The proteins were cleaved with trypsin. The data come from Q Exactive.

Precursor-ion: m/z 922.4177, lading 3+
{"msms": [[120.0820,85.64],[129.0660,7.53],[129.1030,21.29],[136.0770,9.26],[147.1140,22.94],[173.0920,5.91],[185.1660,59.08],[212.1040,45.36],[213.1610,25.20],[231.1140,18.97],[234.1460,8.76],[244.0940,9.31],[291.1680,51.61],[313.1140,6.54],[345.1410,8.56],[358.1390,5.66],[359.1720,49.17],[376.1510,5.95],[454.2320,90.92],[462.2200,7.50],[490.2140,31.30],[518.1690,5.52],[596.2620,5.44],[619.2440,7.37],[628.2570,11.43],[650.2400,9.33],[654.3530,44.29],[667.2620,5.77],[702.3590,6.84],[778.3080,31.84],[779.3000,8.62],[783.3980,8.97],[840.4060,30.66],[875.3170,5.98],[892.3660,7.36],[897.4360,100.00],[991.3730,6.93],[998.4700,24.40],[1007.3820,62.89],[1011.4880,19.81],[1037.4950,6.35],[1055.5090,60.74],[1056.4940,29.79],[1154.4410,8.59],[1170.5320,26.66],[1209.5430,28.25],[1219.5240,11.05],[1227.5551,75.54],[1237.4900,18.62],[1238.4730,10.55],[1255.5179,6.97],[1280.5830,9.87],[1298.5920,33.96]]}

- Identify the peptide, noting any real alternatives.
  VIPNFMC(+57.02)QGGDFTAGN(+0.98)GTGGESIYGSK - 0.99

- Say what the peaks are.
  - 120.0820: imm(F)
- 129.0660: internal AG
- 129.1030: y1-H2O
- 136.0770: imm(Y)
- 147.1140: y1
- 173.0920: internal TA
- 185.1660: a2
- 212.1040: internal PN
- 213.1610: b2
- 234.1460: y2
- 244.0940: internal AGN(+0.98)
- 291.1680: y3
- 345.1410: internal TAGN(+0.98)
- 358.1390: internal QGGD
- 359.1720: internal PNF
- 454.2320: y4
- 490.2140: internal PNFM
- 654.3530: y6
- 702.3590: b6
- 778.3080: internal PNFMC(+57.02)Q
- 783.3980: y7
- 840.4060: y8
- 897.4360: y9
- 1037.4950: y11-H2O
- 1055.5090: y11
- 1170.5320: y12
- 1209.5430: y13-H2O
- 1219.5240: b11
- 1227.5551: y13
- 1280.5830: y14-H2O
- 1298.5920: y14

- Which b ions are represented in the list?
  b2, b6 and b11.

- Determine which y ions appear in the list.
  y1, y2, y3, y4, y6, y7, y8, y9, y11, y12, y13 and y14.